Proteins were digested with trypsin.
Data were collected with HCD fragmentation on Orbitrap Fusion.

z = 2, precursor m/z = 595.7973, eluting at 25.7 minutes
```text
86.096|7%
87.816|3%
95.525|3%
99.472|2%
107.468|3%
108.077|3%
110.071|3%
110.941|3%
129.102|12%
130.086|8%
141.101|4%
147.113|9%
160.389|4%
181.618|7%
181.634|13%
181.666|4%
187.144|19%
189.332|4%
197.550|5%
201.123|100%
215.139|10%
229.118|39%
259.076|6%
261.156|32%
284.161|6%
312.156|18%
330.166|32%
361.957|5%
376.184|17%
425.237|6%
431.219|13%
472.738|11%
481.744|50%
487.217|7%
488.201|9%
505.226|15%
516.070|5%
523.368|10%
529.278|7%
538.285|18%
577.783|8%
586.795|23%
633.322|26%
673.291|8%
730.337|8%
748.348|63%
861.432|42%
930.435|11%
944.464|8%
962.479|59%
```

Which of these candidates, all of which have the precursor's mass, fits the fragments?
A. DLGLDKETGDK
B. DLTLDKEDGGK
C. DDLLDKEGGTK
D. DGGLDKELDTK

Answer: B
Matched b and y ion counts: 5 for A, 14 for B, 2 for C and 2 for D.

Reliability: 99%
Ion assignments: Imm-L/I = 86.10, y1-H2O = 129.10, y1-NH3 = 130.09, y1 = 147.11, int. LT-CO = 187.14, a2 = 201.12, int. LT = 215.14, b2 = 229.12, y3 = 261.16, b3-H2O = 312.16, b3 = 330.17, y4 = 376.18, b4-H2O = 425.24, y8^2 = 431.22, y9-H2O^2 = 472.74, y9^2 = 481.74, y5-H2O = 487.22, y5-NH3 = 488.20, y5 = 505.23, y10-H2O^2 = 529.28, y10^2 = 538.29, precursor-H2O^2 = 586.80, y6 = 633.32, y7-H2O = 730.34, y7 = 748.35, y8 = 861.43, b8 = 930.44, y9-H2O = 944.46, y9 = 962.48